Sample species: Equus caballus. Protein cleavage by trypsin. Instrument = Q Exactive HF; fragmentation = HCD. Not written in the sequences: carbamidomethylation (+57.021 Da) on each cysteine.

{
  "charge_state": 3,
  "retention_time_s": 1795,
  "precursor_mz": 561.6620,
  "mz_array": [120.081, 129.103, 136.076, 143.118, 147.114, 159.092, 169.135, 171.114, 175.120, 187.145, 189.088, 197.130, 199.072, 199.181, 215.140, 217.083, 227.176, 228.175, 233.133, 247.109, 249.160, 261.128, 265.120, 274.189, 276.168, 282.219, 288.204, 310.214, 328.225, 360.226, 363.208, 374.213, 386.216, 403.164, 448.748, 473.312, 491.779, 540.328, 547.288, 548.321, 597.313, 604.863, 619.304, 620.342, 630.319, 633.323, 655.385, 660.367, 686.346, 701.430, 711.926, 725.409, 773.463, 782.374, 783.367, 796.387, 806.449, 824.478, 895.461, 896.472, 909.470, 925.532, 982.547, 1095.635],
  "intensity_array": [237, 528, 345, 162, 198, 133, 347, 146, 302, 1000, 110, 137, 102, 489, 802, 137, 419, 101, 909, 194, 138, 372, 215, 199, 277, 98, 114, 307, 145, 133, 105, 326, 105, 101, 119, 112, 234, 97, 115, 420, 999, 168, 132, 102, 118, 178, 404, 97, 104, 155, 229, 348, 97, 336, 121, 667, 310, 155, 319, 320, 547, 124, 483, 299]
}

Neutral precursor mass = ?
It comes to 1681.964 Da, via (m/z − 1.00728) × 3.

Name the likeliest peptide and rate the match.
M(+15.99)LITILGTVKPNPNR
Confidence: firm, 99%
Could also be: none found

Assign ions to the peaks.
175.120 y1
386.216 y3
597.313 y5
725.409 y6
363.208 y6^2
824.478 y7
925.532 y8
982.547 y9
491.779 y9^2
1095.635 y10
548.321 y10^2
604.863 y11^2
655.385 y12^2
711.926 y13^2
261.128 b2
374.213 b3
701.430 b6
197.130 b2-CH4SO
310.214 b3-CH4SO
233.133 a2
540.328 parent-CH4SO^3
328.225 LIT internal

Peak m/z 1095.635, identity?
Peak at m/z 1095.635, assigned y10: the last 10 residues (LGTVKPNPNR), charge 1+.

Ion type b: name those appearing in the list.
b2, b3 and b6.